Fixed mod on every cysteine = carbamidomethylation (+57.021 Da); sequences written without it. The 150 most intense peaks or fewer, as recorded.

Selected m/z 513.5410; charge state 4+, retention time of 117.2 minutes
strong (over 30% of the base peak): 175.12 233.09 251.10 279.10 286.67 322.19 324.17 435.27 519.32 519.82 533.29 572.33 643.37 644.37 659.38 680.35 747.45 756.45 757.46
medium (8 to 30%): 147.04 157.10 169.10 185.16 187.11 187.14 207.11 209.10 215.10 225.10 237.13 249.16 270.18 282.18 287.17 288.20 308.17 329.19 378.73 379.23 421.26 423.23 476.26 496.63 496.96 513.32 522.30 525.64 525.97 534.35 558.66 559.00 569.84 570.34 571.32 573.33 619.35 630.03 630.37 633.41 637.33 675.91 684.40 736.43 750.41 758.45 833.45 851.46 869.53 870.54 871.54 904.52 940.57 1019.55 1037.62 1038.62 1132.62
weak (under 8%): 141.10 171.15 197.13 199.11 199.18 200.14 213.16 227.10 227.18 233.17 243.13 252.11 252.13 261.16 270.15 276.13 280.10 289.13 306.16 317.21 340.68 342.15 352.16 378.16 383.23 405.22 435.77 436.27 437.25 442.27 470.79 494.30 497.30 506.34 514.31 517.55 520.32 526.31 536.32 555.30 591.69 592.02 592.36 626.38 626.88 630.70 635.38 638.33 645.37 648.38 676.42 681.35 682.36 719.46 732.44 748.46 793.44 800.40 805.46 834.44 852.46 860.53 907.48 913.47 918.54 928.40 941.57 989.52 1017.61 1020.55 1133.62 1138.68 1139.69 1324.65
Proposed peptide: YDVVSHVITPAIIAHFIR
Posterior probability: 0.99
Modified residues: none; Molecular formula: C97H151N25O24; Mass error: -0.7 ppm; Intensity explained: 62%; Cleavages seen: 17 of 17; Observed mass: 2050.135 Da; Specificity: one end was not made by the enzyme; Order not fixed by the main ion series: none
Fragment matches:
| m/z | ion |
|---|---|
| 141.10 | int PA-CO |
| 169.10 | int PA |
| 175.12 | y_1 |
| 185.16 | int VI-CO |
| 187.11 | int VS |
| 199.11 | int TP |
| 199.18 | int II-CO |
| 209.10 | int AH |
| 213.16 | int VI |
| 215.10 | int DV |
| 225.10 | int SH |
| 227.18 | int II |
| 233.17 | int FI-CO |
| 237.13 | int HV |
| 251.10 | a_2 |
| 252.11 | a_2 iso1 |
| 252.13 | int TPA-H2O |
| 261.16 | int FI |
| 270.15 | int TPA |
| 279.10 | b_2 |
| 280.10 | b_2 iso1 |
| 282.18 | int PAI |
| 286.67 | y_4++ |
| 287.17 | y_4++ iso1 |
| 288.20 | y_2 |
| 306.16 | int VSH-H2O |
| 322.19 | y_5++ |
| 324.17 | int VSH |
| 378.16 | b_3 |
| 378.73 | y_6++ |
| 379.23 | y_6++ iso1 |
| 383.23 | int ITPA |
| 423.23 | int VVSH |
| 435.27 | y_3 |
| 436.27 | y_3 iso1 |
| 437.25 | int SHVI |
| 470.79 | y_8++ |
| 496.63 | y_13+++ |
| 496.96 | y_13+++ iso1 |
| 497.30 | y_13+++ iso2 |
| 519.32 | y_9++ |
| 519.82 | y_9++ iso1 |
| 520.32 | y_9++ iso2 |
| 525.64 | y_14+++ |
| 525.97 | y_14+++ iso1 |
| 526.31 | y_14+++ iso2 |
| 555.30 | y_4-NH3 |
| 558.66 | y_15+++ |
| 559.00 | y_15+++ iso1 |
| 569.84 | y_10++ |
| 570.34 | y_10++ iso1 |
| 572.33 | y_4 |
| 573.33 | y_4 iso1 |
| 591.69 | y_16+++ |
| 592.02 | y_16+++ iso1 |
| 592.36 | y_16+++ iso2 |
| 626.38 | y_11++ |
| 626.88 | y_11++ iso1 |
| 630.03 | y_17+++ |
| 643.37 | y_5 |
| 644.37 | y_5 iso1 |
| 645.37 | y_5 iso2 |
| 675.91 | y_12++ |
| 676.42 | y_12++ iso1 |
| 756.45 | y_6 |
| 757.46 | y_6 iso1 |
| 800.40 | b_7 |
| 869.53 | y_7 |
| 870.54 | y_7 iso1 |
| 871.54 | y_7 iso2 |
| 913.47 | b_8 |
| 940.57 | y_8 |
| 1037.62 | y_9 |
| 1038.62 | y_9 iso1 |
| 1138.68 | y_10 |
| 1139.69 | y_10 iso1 |

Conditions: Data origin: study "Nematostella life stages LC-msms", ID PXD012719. Source organism: Nematostella vectensis. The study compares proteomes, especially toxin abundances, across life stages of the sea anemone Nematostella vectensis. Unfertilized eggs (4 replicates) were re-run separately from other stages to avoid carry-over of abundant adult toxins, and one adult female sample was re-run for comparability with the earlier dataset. Enzymatic digestion was performed using trypsin. Fragmentation was carried out by HCD, with Q Exactive as the instrument.